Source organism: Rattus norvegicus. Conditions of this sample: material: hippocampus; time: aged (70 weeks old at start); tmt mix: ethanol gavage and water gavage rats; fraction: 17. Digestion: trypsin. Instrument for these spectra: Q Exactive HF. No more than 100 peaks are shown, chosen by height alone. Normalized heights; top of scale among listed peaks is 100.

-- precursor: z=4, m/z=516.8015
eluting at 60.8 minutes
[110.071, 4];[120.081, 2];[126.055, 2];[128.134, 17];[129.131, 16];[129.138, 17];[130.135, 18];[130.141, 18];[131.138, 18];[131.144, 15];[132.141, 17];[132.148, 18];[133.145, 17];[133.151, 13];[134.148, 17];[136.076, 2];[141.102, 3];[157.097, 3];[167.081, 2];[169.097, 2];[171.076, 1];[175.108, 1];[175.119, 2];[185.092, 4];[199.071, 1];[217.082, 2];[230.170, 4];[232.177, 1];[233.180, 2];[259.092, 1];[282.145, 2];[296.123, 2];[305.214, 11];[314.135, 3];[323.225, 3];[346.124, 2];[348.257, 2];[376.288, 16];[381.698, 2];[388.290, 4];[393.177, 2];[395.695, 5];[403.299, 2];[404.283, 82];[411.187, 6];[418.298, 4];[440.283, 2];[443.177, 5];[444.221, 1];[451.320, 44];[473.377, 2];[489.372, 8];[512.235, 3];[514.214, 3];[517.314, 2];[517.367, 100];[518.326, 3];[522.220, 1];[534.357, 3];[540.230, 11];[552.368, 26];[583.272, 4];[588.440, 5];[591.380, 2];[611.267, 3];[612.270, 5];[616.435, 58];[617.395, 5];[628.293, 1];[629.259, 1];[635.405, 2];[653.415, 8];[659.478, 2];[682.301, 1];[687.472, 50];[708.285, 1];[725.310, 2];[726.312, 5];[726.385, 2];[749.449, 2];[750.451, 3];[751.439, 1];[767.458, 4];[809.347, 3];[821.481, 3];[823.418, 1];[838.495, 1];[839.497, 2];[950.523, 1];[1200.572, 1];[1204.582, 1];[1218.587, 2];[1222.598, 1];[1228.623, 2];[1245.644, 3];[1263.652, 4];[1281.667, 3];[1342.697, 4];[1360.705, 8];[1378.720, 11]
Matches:
1. (tmtpro)-VLVAPPSEEANTTK(tmtpro) 99%
Modified residues: a TMTpro tag on the N-terminus and a TMTpro tag on K14
Formula: C79[13C]14H156N18[15N]4O29
Precursor error: +0.4 ppm
Explained intensity: 70%
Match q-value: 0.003
Annotation:
- 451.320: y1
- 552.368: y2
- 653.415: y3
- 767.458: y4
- 838.495: y5
- 404.283: b1
- 616.435: b3
- 687.472: b4
- 534.357: y2-H2O
- 635.405: y3-H2O
- 749.449: y4-H2O
- 376.288: a1
- 489.372: a2
- 588.440: a3
- 659.478: a4
- 141.102: int AP-CO
- 157.097: int PS-CO
- 167.081: int PS-H2O
- 169.097: int AP
- 185.092: int PS
- 199.071: int SE-H2O
- 217.082: int SE
- 259.092: int EE
- 282.145: int PPS
- 296.123: int PSE-H2O
- 314.135: int PSE
- 346.124: int SEE
- 411.187: int PPSE
- 443.177: int PSEE
- 514.214: int PSEEA
- 540.230: int PPSEE
- 611.267: int PPSEEA
- 305.214: tag ion
- 128.134: tag reporter
- 129.131: tag reporter
- 129.138: tag reporter
- 130.135: tag reporter
- 130.141: tag reporter
- 131.138: tag reporter
- 131.144: tag reporter
- 132.141: tag reporter
- 132.148: tag reporter
- 133.145: tag reporter
- 133.151: tag reporter
- 134.148: tag reporter